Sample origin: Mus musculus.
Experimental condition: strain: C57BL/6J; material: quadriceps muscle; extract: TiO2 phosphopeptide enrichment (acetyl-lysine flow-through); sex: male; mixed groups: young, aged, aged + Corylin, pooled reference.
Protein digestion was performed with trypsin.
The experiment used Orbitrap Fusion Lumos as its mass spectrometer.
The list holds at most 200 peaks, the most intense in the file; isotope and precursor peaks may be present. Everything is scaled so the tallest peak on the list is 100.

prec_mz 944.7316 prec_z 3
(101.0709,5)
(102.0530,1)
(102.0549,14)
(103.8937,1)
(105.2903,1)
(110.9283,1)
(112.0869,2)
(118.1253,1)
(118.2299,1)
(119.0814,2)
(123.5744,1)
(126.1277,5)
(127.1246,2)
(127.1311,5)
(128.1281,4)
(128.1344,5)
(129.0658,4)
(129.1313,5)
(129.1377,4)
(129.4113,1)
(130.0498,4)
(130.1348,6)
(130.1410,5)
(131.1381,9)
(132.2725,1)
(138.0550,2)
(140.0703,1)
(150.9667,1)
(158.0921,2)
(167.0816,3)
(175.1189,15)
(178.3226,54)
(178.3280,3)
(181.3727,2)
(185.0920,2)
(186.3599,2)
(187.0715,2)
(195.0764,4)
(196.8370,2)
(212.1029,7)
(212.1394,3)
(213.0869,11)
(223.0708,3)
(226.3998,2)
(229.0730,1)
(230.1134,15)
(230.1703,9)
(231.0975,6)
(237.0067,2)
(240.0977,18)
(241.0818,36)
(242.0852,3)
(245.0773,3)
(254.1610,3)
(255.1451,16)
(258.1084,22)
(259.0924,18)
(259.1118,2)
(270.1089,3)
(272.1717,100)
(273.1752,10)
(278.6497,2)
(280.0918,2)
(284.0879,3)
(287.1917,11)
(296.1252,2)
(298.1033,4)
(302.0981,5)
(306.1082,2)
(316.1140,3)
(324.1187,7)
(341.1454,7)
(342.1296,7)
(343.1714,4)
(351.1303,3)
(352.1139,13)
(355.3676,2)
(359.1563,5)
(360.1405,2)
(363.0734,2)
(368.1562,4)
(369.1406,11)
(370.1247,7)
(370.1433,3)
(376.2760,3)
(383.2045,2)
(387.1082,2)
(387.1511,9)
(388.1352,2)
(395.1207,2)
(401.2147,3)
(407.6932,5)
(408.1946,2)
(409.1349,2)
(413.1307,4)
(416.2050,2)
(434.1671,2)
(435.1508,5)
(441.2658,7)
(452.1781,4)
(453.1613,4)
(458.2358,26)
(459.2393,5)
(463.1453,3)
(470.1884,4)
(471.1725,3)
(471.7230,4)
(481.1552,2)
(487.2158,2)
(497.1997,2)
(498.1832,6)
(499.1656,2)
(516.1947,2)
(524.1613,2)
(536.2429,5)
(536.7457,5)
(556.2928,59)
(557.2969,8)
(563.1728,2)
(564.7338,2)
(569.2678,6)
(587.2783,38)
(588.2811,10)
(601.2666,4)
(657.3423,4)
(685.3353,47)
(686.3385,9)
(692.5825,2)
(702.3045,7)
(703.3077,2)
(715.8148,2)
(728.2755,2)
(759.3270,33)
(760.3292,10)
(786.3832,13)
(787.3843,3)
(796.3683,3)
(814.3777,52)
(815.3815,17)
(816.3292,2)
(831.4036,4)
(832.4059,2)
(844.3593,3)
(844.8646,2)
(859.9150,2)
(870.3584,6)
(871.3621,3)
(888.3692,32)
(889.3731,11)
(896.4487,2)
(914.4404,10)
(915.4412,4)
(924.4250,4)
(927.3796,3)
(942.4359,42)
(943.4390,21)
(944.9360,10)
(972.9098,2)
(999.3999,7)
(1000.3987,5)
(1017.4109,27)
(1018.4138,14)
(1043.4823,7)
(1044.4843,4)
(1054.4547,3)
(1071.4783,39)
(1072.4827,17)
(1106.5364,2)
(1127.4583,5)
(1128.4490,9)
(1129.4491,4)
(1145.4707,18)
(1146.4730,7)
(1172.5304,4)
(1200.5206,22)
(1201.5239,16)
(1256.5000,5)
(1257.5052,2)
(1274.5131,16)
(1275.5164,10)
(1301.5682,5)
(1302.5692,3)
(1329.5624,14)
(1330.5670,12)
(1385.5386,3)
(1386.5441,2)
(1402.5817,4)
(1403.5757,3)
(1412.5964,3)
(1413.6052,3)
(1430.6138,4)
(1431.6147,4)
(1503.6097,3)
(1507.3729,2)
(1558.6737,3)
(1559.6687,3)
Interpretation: [+229.1629]-GPGDEEQEEETQEQEEGDEGEPR (99%)
Mods: a TMT 6/10/11-plex tag on the N-terminus; Chemical formula: C109[13C]4H171N30[15N]O54; Calculated mass: 2831.1692 Da; Mass error: +1.3 ppm; Cleavages seen: 21 of 22; From protein: E3 ubiquitin-protein ligase RNF167 (Rnf167, Q91XF4); Protein positions: 278-300; Species: Mus musculus; Neutral mass: 2831.173 Da
Assigned peaks: 272.1717 is y2, 556.2928 is b4, 814.3777 is b6, 685.3353 is b5, 942.4359 is b7, 1071.4783 is b8, 587.2783 is y5, 241.0818 is EE-H2O internal, 759.3270 is y7, 888.3692 is y8, 1017.4109 is y9, 458.2358 is y4, 1200.5206 is b9, 258.1084 is EQ internal, 943.4390 is b7 iso1, 259.0924 is EE internal, 1145.4707 is y10, 240.0977 is EQ-H2O internal, 1072.4827 is b8 iso1, 815.3815 is b6 iso1, 1274.5131 is y11, 1201.5239 is b9 iso1, 255.1451 is y2-NH3, 230.1134 is TQ internal, 175.1189 is y1, 1018.4138 is y9 iso1, 1329.5624 is b10, 102.0549 is Imm-E, 786.3832 is a6, 1330.5670 is b10 iso1, 213.0869 is ET-H2O internal, 369.1406 is EEQ-H2O internal, 889.3731 is y8 iso1, 287.1917 is b1, 273.1752 is y2 iso1, 1275.5164 is y11 iso1, 914.4404 is a7, 588.2811 is y5 iso1, 760.3292 is y7 iso1, 131.1381 is reporter ion, 686.3385 is b5 iso1, 387.1511 is EEQ internal, 230.1703 is tag ion, 1128.4490 is y10-NH3, 557.2969 is b4 iso1, 212.1029 is TQ-H2O internal, 1043.4823 is a8, 702.3045 is y6, 342.1296 is EET-H2O internal, 1146.4730 is y10 iso1, 441.2658 is b3, 370.1247 is EEE-H2O internal, 341.1454 is ETQ-H2O internal, 999.3999 is y9-H2O, 569.2678 is y5-H2O, 130.1348 is reporter ion, 870.3584 is y8-H2O, 231.0975 is ET internal, 1256.5000 is y11-H2O, 1301.5682 is a10, 126.1277 is reporter ion, 129.1313 is reporter ion, 128.1344 is reporter ion, 1127.4583 is y10-H2O, 127.1311 is reporter ion, 359.1563 is ETQ internal, 1000.3987 is y9-H2O iso1, 130.1410 is reporter ion, 101.0709 is Imm-Q, 459.2393 is y4 iso1, 302.0981 is GDE internal, 129.1377 is reporter ion, 1129.4491 is y10-NH3 iso1, 1431.6147 is b11 iso1, 298.1033 is EEG-H2O internal, 657.3423 is a5, 924.4250 is b7-H2O, 1430.6138 is b11, 1044.4843 is a8 iso1, 915.4412 is a7 iso1, 128.1281 is reporter ion, 1402.5817 is y12, 1172.5304 is a9, 242.0852 is EE-H2O internal iso1, 1559.6687 is b12 iso1, 284.0879 is GDE-H2O internal, 787.3843 is a6 iso1, 1503.6097 is y13, 1412.5964 is b11-H2O, 401.2147 is y3, 370.1433 is EEQ-H2O internal iso1, 1403.5757 is y12 iso1, 1558.6737 is b12, 796.3683 is b6-H2O, 316.1140 is EEG internal, 871.3621 is y8-H2O iso1, 254.1610 is y2-H2O, 1385.5386 is y12-NH3, 270.1089 is PGD internal, 1302.5692 is a10 iso1, 1054.4547 is b8-NH3, 1413.6052 is b11-H2O iso1, 245.0773 is DE internal, 1386.5441 is y12-NH3 iso1, 703.3077 is y6 iso1, 388.1352 is EEE internal, 1257.5052 is y11-H2O iso1, 158.0921 is y1-NH3, 360.1405 is EET internal, 487.2158 is TQEQ internal, 516.1947 is EEQE internal, 127.1246 is reporter ion, 259.1118 is EQ internal iso1, 112.0869 is Imm-R-NH3, 383.2045 is y3-H2O, 187.0715 is EG internal